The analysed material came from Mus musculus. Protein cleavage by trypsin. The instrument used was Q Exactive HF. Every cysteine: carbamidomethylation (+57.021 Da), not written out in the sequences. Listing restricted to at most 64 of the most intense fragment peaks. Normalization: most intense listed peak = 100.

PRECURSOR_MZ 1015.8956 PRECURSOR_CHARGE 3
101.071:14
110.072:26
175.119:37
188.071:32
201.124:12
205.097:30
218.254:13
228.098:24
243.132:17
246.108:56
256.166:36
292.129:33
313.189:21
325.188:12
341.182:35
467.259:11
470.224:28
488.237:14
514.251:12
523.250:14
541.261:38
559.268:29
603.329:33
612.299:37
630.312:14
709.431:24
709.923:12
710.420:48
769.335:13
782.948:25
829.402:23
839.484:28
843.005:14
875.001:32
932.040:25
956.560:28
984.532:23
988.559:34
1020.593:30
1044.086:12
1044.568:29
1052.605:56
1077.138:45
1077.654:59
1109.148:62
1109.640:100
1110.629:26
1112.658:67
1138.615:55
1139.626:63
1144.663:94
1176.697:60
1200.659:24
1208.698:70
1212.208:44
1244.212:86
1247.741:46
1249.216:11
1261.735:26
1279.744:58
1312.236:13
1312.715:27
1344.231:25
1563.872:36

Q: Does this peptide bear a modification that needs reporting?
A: Yes. To be listed: oxidation on M16.

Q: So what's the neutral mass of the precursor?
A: Result 3044.665 Da; calc: (m/z − 1.00728) × 3.

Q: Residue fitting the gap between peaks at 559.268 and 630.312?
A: gap=71.044; residue=alanine (A); residue mass=71.037

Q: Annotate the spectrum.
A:
y1+ 175.119
y6+ 710.420
y11+ 1261.735
y12++ 709.431
y13++ 782.948
y14++ 839.484
y15++ 875.001
y17++ 988.559
y18++ 1052.605
y19++ 1109.148
y20++ 1144.663
y21++ 1208.698
y22++ 1244.212
y23++ 1279.744
y24++ 1344.231
b3+ 246.108
b5+ 488.237
b6+ 559.268
b7+ 630.312
b9+ 829.402
y15-CH4SO++ 843.005
y18-NH3++ 1044.086
y19-CH4SO++ 1077.138
y20-CH4SO++ 1112.658
y21-CH4SO++ 1176.697
y22-CH4SO++ 1212.208
b3-H2O+ 228.098
b4-H2O+ 341.182
b5-H2O+ 470.224
b6-H2O+ 541.261
b7-H2O+ 612.299
internal SL 201.124
internal LE 243.132
internal QAL 313.189
immonium Q 101.071

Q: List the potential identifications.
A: TGSLEAAQALQNLALM[Oxidation]RPELVIPPVLER (prob. 99%)

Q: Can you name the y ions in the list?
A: y1, y6, y11, y12, y13, y14, y15, y17, y18, y19, y20, y21, y22, y23 and y24.

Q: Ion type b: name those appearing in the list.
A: b3, b5, b6, b7 and b9.

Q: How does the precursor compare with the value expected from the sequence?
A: The calculated m/z comes out at 1015.8970, for an error of -1.4 ppm.